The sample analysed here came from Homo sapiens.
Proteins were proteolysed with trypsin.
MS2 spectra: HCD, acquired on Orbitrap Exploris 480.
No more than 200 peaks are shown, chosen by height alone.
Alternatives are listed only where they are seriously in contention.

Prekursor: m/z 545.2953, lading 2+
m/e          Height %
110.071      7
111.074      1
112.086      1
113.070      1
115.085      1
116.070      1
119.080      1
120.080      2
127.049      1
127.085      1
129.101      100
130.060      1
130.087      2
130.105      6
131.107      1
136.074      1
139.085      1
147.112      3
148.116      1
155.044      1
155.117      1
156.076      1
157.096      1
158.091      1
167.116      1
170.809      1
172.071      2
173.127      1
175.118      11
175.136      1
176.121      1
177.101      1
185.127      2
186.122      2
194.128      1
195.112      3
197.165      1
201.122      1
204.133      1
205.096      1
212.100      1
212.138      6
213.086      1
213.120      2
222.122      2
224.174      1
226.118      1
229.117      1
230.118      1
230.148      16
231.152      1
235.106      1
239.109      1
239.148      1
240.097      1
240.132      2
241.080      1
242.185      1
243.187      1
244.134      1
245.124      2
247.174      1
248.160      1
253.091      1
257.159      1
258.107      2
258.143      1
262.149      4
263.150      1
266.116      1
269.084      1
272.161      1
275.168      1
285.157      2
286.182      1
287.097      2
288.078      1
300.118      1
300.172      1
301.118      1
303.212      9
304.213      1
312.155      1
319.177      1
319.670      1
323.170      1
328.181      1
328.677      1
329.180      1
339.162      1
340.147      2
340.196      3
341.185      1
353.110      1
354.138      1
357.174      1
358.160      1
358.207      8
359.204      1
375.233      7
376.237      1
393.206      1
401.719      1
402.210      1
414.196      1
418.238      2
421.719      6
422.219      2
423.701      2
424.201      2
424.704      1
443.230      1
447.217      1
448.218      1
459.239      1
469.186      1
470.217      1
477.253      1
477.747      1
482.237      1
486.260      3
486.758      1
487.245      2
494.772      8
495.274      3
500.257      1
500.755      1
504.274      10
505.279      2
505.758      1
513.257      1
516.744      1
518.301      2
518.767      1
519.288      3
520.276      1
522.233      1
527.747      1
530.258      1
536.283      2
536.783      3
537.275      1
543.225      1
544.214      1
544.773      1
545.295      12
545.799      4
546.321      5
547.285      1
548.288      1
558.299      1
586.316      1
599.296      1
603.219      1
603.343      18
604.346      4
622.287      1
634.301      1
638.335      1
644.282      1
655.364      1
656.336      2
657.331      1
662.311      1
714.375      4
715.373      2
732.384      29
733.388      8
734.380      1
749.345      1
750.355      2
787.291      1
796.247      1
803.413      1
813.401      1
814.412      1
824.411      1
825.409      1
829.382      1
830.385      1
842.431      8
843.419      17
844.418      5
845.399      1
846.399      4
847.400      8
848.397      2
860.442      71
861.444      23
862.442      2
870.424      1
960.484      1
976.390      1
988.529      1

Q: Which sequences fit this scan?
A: TKQEVEISR
Probability correct: 0.99

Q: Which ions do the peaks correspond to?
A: imm. R-NH3 (112.086), y1-NH3 (158.091), internal IS-CO (173.127), y1 (175.118), y1 isotope (176.121), internal IS (201.122), b2-H2O (212.138), b2-NH3 (213.120), internal EV (229.117), b2 (230.148), b2 isotope (231.152), internal QE-H2O (240.097), y2-NH3 (245.124), internal KQ (257.159), internal QE (258.107), y2 (262.149), y2 isotope (263.150), internal QEV-H2O (339.162), internal EVE-H2O (340.147), b3-H2O (340.196), internal QEV (357.174), internal EVE (358.160), b3 (358.207), y3 (375.233), y3 isotope (376.237), y7-H2O++ (421.719), y7-H2O++ isotope (422.219), b4-NH3 (470.217), y4-H2O (486.260), b4 (487.245), y8++ (494.772), y8++ isotope (495.274), y4 (504.274), y4 isotope (505.279), prec-NH3++ (536.783), prec++ (545.295), prec++ isotope (545.799), b5 (586.316), y5 (603.343), y5 isotope (604.346), y6-H2O (714.375), y6-H2O isotope (715.373), y6 (732.384), y6 isotope (733.388), y7-H2O (842.431), y7-NH3 (843.419), y7-NH3 isotope (844.418), y7 (860.442), y7 isotope (861.444), y7 2nd isotope (862.442), y8 (988.529)